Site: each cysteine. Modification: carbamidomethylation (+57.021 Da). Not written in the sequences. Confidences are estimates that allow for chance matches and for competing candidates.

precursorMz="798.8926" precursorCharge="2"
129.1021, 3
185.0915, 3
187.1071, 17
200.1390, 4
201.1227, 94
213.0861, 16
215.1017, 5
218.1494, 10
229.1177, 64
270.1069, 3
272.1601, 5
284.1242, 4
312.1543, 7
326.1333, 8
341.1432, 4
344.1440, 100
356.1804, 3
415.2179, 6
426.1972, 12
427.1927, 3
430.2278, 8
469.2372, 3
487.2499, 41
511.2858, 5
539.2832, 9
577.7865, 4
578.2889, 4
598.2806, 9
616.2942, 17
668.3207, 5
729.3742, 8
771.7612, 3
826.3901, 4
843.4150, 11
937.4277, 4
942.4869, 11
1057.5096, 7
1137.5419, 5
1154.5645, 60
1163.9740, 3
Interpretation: DIDVPDVNIEGPDAK
P(correct): 99%
Chemical formula: C68H109N17O27 | Calculated mass: 1595.7679 Da | Precursor mass error: +1.7 ppm | Explained intensity: 94% | Bond coverage: 11 of 14 | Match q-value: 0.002 | Protein's organism: Mus musculus | Neutral mass: 1595.771 Da | Residues the ladder does not order: D1-I2, P12-D13, A14-K15
What each peak is:
129.1021, 3 y1-H2O+
185.0915, 3 internal PD-CO
187.1071, 17 internal DV-CO
200.1390, 4 y2-H2O+
201.1227, 94 a2+
213.0861, 16 internal PD
215.1017, 5 internal DV
218.1494, 10 y2+
229.1177, 64 b2+
270.1069, 3 internal GPD
272.1601, 5 ?
284.1242, 4 internal EGP
312.1543, 7 internal DVP
326.1333, 8 b3-H2O+
341.1432, 4 internal GPDA
344.1440, 100 b3+
356.1804, 3 ?
415.2179, 6 ?
426.1972, 12 internal PDVN
427.1927, 3 ?
430.2278, 8 y4+
469.2372, 3 y5-H2O+
487.2499, 41 y5+
511.2858, 5 ?
539.2832, 9 internal PDVNI
577.7865, 4 y11++
578.2889, 4 y11++ isotope
598.2806, 9 y6-H2O+
616.2942, 17 y6+
668.3207, 5 internal PDVNIE
729.3742, 8 y7+
771.7612, 3 ?
826.3901, 4 y8-NH3+
843.4150, 11 y8+
937.4277, 4 ?
942.4869, 11 y9+
1057.5096, 7 y10+
1137.5419, 5 y11-NH3+
1154.5645, 60 y11+
1163.9740, 3 ?

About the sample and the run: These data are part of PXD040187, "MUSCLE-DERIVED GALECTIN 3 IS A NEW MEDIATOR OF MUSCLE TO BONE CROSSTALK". Species of origin: Mus musculus. Cleaved with trypsin. Instrument used: Q Exactive.